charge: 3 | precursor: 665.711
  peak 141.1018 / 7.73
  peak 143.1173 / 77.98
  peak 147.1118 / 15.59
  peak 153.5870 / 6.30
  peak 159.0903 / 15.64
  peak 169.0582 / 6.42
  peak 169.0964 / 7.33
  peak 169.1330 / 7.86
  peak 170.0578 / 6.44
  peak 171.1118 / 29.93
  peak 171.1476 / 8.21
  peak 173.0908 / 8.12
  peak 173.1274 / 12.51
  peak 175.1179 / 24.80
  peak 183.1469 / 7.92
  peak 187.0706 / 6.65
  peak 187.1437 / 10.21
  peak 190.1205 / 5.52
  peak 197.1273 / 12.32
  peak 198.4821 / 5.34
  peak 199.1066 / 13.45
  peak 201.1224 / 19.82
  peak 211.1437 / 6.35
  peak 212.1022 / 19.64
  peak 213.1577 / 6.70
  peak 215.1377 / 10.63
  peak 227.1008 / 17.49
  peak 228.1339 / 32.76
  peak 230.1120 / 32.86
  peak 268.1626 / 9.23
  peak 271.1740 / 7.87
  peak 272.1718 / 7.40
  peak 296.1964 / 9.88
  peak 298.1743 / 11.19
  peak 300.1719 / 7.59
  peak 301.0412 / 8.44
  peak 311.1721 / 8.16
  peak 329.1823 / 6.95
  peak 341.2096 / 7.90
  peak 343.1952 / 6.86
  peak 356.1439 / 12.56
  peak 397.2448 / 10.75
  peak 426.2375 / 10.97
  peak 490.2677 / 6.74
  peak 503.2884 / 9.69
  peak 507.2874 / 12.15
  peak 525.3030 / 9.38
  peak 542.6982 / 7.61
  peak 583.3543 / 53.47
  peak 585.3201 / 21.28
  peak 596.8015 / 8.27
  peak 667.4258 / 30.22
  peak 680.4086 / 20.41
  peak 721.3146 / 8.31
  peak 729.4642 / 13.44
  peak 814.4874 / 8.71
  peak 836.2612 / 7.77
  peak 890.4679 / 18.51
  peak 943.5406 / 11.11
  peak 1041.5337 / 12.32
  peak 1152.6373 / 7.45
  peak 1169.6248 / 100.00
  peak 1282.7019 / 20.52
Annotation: 147.1118: y_1 +K; 667.4258: y_6; 814.4874: y_7 +F; 943.5406: y_8 +E; 1169.6248: y_10 +PE; 585.3201: y_10 2+; 1282.7019: y_11 +I; 171.1118: b_2 +AV; 228.1339: b_3 +G; 143.1173: a_2; 212.1022: int GAT-H2O; 230.1120: int GAT; 329.1823: int VGAT; 343.1952: int GATL; 356.1439: int PEE
Best hit: AVGATLTVIPEEFPARPVK 90%
Modifications: none | Molecular formula: C92H151N23O26 | Theoretical neutral mass: 1994.1201 Da | Explained intensity: 45% | Bonds covered: 8 of 18 | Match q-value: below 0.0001 | Protein match: Pyrophosphate--fructose 6-phosphate 1-phosphotransferase (pfp, A0A0K2GGX4) | Order taken from the database: A1-V2, A4-V8, P10-E11, P14-V18

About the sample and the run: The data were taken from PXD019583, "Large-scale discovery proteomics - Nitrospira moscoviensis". The sample analysed here came from Nitrospira moscoviensis. Proteolysis was carried out with trypsin. Measured on Q Exactive.